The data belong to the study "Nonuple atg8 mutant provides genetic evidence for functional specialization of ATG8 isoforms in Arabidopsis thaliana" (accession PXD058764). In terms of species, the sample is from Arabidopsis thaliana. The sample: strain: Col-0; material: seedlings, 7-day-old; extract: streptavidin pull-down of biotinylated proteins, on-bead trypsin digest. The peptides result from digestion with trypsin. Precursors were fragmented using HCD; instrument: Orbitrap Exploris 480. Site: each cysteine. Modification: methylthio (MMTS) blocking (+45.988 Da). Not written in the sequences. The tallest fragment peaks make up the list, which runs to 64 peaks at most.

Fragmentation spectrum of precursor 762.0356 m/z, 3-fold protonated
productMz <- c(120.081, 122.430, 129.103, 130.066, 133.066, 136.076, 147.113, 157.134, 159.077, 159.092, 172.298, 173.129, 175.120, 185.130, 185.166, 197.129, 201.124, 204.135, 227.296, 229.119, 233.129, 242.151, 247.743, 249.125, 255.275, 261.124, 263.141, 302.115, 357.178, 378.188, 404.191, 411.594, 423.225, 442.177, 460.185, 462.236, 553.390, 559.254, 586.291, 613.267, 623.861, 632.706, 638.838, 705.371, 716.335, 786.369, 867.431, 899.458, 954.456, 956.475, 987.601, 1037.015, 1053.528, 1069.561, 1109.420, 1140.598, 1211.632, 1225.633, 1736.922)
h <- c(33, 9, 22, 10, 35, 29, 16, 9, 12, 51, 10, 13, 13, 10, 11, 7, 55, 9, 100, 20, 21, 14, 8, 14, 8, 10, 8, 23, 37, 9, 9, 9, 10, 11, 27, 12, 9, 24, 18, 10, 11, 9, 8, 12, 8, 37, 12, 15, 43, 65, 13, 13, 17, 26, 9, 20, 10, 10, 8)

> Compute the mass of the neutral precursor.
2283.085 Da, i.e. (m/z − 1.00728) × 3.

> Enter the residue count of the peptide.
Residues: 22.

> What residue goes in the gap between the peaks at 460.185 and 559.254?
Spacing 99.069 -> valine (V), residue mass 99.068.

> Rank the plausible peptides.
SAWDVGTGNGQAAIGLAEYFEK
Match confidence: 0.99

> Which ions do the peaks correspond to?
m/z 147.11: y1 +K
m/z 423.23: y3 +FE
m/z 586.29: y4 +Y
m/z 786.37: y6 +AE
m/z 899.46: y7 +L
m/z 956.48: y8 +G
m/z 1069.56: y9 +I
m/z 1140.60: y10 +A
m/z 1211.63: y11 +A
m/z 159.08: b2 +SA
m/z 460.19: b4 +WD
m/z 559.25: b5 +V
m/z 129.10: y1-H2O
m/z 442.18: b4-H2O
m/z 242.15: internal AIG
m/z 120.08: immonium F
m/z 136.08: immonium Y
m/z 159.09: immonium W

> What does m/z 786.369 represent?
The ion y6 accounts for m/z 786.369: the last 6 residues (AEYFEK), charge 1+.

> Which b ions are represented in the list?
b2, b4 and b5.

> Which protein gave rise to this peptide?
Methyltransferase type 11 domain-containing protein (AXX17_At1g50060, A0A178WIA1), residues 36 to 57 (other genes whose proteins hold it: 1).

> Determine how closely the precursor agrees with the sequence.
The computed m/z is 762.0342; the error is therefore +1.8 ppm.